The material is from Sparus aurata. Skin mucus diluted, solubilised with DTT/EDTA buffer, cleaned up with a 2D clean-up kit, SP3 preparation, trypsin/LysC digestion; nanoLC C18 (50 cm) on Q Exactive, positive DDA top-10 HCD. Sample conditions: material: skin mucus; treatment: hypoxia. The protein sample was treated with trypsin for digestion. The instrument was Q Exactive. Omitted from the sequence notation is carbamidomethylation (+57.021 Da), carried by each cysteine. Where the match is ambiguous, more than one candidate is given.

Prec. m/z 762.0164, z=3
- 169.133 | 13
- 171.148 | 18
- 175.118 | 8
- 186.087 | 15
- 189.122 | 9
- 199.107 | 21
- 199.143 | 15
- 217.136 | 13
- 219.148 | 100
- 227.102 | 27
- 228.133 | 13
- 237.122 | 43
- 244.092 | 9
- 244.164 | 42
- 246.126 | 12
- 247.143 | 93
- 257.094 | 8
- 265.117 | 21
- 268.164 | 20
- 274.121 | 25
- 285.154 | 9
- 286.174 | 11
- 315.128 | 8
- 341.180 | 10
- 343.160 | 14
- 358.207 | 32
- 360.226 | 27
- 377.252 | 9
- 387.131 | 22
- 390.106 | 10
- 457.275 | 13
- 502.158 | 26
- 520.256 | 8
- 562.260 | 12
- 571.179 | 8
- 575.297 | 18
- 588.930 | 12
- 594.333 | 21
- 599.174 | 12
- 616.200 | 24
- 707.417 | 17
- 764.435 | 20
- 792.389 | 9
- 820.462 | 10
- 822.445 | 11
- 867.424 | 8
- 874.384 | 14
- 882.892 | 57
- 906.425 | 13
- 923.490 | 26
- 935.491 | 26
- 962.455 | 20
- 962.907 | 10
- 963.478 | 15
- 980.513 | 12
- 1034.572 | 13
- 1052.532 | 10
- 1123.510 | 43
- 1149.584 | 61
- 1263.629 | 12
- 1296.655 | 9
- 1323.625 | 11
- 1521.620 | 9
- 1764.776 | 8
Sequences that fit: {"FVLCPECDNPETDLHVNPK": "very high"}
Error: -1.2 ppm | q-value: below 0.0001 | Neutral mass: 2283.027 Da | Residues the ladder does not order: F1-V2, P5-D8, P18-K19
Fragment annotation:
- 169.133 | 13 <n/a>
- 171.148 | 18 <n/a>
- 175.118 | 8 <n/a>
- 186.087 | 15 <n/a>
- 189.122 | 9 <n/a>
- 199.107 | 21 <int(PE-28)>
- 199.143 | 15 <n/a>
- 217.136 | 13 <n/a>
- 219.148 | 100 <a2>
- 227.102 | 27 <int(PE)>
- 228.133 | 13 <n/a>
- 237.122 | 43 <n/a>
- 244.092 | 9 <n/a>
- 244.164 | 42 <y2>
- 246.126 | 12 <int(LC-28)>
- 247.143 | 93 <b2>
- 257.094 | 8 <n/a>
- 265.117 | 21 <n/a>
- 268.164 | 20 <n/a>
- 274.121 | 25 <int(LC)>
- 285.154 | 9 <n/a>
- 286.174 | 11 <n/a>
- 315.128 | 8 <n/a>
- 341.180 | 10 <y3-17>
- 343.160 | 14 <n/a>
- 358.207 | 32 <y3>
- 360.226 | 27 <b3>
- 377.252 | 9 <n/a>
- 387.131 | 22 <int(CPE)>
- 390.106 | 10 <int(CDN)>
- 457.275 | 13 <y4>
- 502.158 | 26 <int(PECD)>
- 520.256 | 8 <b4>
- 562.260 | 12 <n/a>
- 571.179 | 8 <n/a>
- 575.297 | 18 <y10^2+>
- 588.930 | 12 <n/a>
- 594.333 | 21 <y5>
- 599.174 | 12 <n/a>
- 616.200 | 24 <int(PECDN)>
- 707.417 | 17 <y6>
- 764.435 | 20 <n/a>
- 792.389 | 9 <n/a>
- 820.462 | 10 <n/a>
- 822.445 | 11 <y7>
- 867.424 | 8 <n/a>
- 874.384 | 14 <y15-17^2+>
- 882.892 | 57 <y15^2+>
- 906.425 | 13 <n/a>
- 923.490 | 26 <y8>
- 935.491 | 26 <n/a>
- 962.455 | 20 <n/a>
- 962.907 | 10 <y16^2+>
- 963.478 | 15 <n/a>
- 980.513 | 12 <n/a>
- 1034.572 | 13 <n/a>
- 1052.532 | 10 <y9>
- 1123.510 | 43 <n/a>
- 1149.584 | 61 <y10>
- 1263.629 | 12 <y11>
- 1296.655 | 9 <n/a>
- 1323.625 | 11 <n/a>
- 1521.620 | 9 <n/a>
- 1764.776 | 8 <y15>